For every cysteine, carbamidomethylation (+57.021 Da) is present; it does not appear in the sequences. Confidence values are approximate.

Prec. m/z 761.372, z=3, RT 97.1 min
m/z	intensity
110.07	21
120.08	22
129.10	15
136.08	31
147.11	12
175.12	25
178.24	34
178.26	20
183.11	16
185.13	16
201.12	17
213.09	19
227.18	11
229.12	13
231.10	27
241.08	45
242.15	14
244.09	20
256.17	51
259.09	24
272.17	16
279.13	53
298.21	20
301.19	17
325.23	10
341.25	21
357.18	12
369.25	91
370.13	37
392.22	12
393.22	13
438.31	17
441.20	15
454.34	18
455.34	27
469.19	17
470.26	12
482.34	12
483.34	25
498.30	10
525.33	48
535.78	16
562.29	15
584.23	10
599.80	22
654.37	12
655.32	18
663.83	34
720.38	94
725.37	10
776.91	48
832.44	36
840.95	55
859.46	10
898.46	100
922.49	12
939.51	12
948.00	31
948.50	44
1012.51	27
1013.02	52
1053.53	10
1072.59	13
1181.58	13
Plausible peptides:
#1 EEEVDQILQQMGVEEPRPR - 0.99
Mods: none
Explained intensity: 60%
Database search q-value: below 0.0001
Order not fixed by the main ion series: G12-V13, P16-R17
Peak labels:
175.12 → y1
272.17 → y2
525.33 → y4
654.37 → y5
392.22 → y6++
939.51 → y8
470.26 → y8++
535.78 → y9++
599.80 → y10++
663.83 → y11++
720.38 → y12++
776.91 → y13++
840.95 → y14++
898.46 → y15++
948.00 → y16++
1012.51 → y17++
259.09 → b2
922.49 → y8-NH3
1053.53 → y9-NH3
1181.58 → y10-NH3
655.32 → y11-NH3++
832.44 → y14-NH3++
241.08 → b2-H2O
370.13 → b3-H2O
469.19 → b4-H2O
584.23 → b5-H2O
231.10 → a2
201.12 → internal EV-CO
227.18 → internal IL
229.12 → internal EV
242.15 → internal QI
244.09 → internal DQ
357.18 → internal DQI
948.50 → y16++ isotope
1013.02 → y17++ isotope

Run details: Organism(s): Moorella thermoacetica ATCC 39073. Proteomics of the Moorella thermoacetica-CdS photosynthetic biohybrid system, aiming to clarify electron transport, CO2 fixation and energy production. Conditions of this sample: strain: ATCC 39073. The protein sample was treated with trypsin for digestion. The spectra come from Orbitrap Fusion Lumos, and fragmentation was by HCD.